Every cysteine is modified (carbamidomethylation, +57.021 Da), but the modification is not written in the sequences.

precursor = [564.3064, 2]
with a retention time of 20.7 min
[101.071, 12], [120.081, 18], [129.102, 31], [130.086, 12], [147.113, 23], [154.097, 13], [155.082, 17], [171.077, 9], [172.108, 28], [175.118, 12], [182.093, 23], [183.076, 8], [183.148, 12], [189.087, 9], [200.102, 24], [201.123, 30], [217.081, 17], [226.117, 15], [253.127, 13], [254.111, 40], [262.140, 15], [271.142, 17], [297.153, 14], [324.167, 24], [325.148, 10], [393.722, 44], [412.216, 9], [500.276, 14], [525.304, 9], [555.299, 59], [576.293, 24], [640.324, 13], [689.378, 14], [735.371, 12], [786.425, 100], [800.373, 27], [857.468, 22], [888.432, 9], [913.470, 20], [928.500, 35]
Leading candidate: QAAAPLSNIDK
Conf.: 0.99
Close rivals: none close
Mods: none
Mass error: +0.0 ppm
Share of listed intensity explained: 78%
Protein: Flotillin-like protein FloT (floT, O32076)
Location: 424-434
Organism: Bacillus subtilis
Marked peaks:
a1	101.071
y1-H2O	129.102
y1-NH3	130.086
y1	147.113
a2	172.108
b2-H2O	182.093
b2-NH3	183.076
b2	200.102
internal LS	201.123
b3-H2O	253.127
b3-NH3	254.111
y2	262.140
b3	271.142
b4-H2O	324.167
b4-NH3	325.148
y7 2+	393.722
internal PLSN	412.216
y10 2+	500.276
internal PLSNI	525.304
parent-H2O 2+	555.299
y5	576.293
internal PLSNID	640.324
y6	689.378
b8-H2O	735.371
y7	786.425
y8	857.468
y9	928.500

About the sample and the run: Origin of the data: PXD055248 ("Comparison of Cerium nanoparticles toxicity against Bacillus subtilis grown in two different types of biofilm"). This sample is of Bacillus subtilis origin. Sample details: strain: NCIB3610. The proteins had been digested by trypsin. Analysis was carried out on Q Exactive.